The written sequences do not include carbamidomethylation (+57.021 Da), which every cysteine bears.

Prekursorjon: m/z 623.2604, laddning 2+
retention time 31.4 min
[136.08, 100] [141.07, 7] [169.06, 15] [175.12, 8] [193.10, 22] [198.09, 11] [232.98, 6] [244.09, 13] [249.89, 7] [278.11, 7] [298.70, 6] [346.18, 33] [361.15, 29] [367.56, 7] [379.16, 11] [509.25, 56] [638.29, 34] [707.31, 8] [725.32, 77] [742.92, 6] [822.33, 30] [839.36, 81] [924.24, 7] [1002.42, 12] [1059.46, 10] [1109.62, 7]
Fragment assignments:
175.12 y_1
346.18 y_3
509.25 y_4
638.29 y_5
725.32 y_6
839.36 y_7
1002.42 y_8
1059.46 y_9
244.09 b_3
707.31 y_6-H2O
822.33 y_7-NH3
169.06 b_2-H2O
278.11 internal-YN
136.08 imm Y
Likeliest peptide: EGGYNSEYGNR (confident)
PTMs: none | Monoisotopic mass: 1244.5058 Da | Bond coverage: 8 of 10 | Protein: Hyaluronan/mRNA-binding protein domain-containing protein (BV898_13592, A0A1W0WAC0) | Residues: 284-294 | Taxon: Hypsibius exemplaris | Measured neutral mass: 1244.506 Da

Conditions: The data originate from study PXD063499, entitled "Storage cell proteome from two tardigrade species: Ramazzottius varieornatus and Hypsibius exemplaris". The study covers Ramazzottius varieornatus and Hypsibius exemplaris. Experimental condition: material: storage cells; treatment: starved 48 h. For digestion, trypsin was used. Acquisition details: instrument Orbitrap Exploris 480, fragmentation HCD.